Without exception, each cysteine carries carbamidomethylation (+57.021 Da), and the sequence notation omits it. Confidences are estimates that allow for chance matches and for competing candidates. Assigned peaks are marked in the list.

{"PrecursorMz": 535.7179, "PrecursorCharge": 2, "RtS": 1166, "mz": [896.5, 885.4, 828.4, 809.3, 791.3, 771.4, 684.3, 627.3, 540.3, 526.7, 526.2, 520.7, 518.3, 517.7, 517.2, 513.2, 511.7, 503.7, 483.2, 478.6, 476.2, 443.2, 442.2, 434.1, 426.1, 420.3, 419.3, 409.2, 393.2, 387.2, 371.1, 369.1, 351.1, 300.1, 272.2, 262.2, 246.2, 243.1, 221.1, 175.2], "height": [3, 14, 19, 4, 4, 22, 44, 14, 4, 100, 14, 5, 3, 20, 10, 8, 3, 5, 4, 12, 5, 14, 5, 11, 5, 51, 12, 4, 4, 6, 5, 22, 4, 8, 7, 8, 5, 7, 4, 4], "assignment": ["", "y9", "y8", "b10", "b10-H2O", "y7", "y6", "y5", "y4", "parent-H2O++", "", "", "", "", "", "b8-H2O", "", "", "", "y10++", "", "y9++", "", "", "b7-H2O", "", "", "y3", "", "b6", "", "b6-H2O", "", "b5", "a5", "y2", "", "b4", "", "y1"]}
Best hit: GGAGGSGSMM(+15.99)SR
Assignment confidence: 0.50
Runners-up: GGAGGSGSM(+15.99)MSR 0.45
These differ only in where the modification sits.
Neutral mass: 1069.421 Da

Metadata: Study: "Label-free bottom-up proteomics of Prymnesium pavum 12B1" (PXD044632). The origin of the sample is Prymnesium parvum. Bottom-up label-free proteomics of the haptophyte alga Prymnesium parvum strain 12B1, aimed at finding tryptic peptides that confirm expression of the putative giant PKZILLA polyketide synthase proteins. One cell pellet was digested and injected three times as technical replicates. Conditions of this sample: strain: 12B1; material: lyophilized cell pellet; extract: tryptic peptides (urea/SDS lysate). Digestion enzyme: trypsin. Mass spectrometer Orbitrap Fusion, fragmentation CID. The fragment scans are low resolution (about ±0.5 m/z).